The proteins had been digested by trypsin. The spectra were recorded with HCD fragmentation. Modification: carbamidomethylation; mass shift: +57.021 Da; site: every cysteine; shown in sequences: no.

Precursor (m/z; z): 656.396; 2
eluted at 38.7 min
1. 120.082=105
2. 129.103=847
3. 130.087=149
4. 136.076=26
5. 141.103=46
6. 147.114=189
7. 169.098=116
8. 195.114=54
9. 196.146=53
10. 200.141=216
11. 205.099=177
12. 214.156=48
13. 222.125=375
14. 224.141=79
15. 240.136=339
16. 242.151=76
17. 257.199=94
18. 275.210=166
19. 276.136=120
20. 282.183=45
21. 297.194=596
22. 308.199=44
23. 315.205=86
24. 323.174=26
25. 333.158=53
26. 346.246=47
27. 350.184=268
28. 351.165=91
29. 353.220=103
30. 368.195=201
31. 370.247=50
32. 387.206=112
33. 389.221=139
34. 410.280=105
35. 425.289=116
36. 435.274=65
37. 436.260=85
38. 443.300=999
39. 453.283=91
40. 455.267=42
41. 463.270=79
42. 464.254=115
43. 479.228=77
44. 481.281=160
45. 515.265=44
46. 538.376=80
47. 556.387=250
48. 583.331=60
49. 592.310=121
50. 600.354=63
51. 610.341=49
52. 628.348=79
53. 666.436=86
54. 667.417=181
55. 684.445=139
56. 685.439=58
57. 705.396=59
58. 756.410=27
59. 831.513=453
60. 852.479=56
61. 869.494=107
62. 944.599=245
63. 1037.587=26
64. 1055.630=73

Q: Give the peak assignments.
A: 120.082 -> Imm-F, 129.103 -> y1-H2O, 130.087 -> y1-NH3, 141.103 -> internal-PA-CO, 147.114 -> y1, 169.098 -> internal-PA, 200.141 -> internal-AK, 214.156 -> internal-QL-CO, 222.125 -> b2-H2O, 240.136 -> b2, 242.151 -> internal-QL, 257.199 -> y2-H2O, 275.210 -> y2, 276.136 -> internal-FQ, 282.183 -> internal-LPA, 297.194 -> internal-PAK, 346.246 -> y3, 350.184 -> b3-H2O, 351.165 -> b3-NH3, 368.195 -> b3, 370.247 -> internal-KQL, 389.221 -> internal-QLF, 410.280 -> internal-LPAK, 425.289 -> y4-H2O, 443.300 -> y4, 453.283 -> a4, 463.270 -> b4-H2O, 464.254 -> b4-NH3, 481.281 -> b4, 556.387 -> y5, 600.354 -> a5, 610.341 -> b5-H2O, 628.348 -> b5, 667.417 -> y6-NH3, 684.445 -> y6, 756.410 -> b6, 831.513 -> y7, 869.494 -> b7, 944.599 -> y8, 1037.587 -> b9, 1055.630 -> y9-NH3

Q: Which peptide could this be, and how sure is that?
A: [-17.0265]-QKQLFQLPAKK
Chance of being right: 99%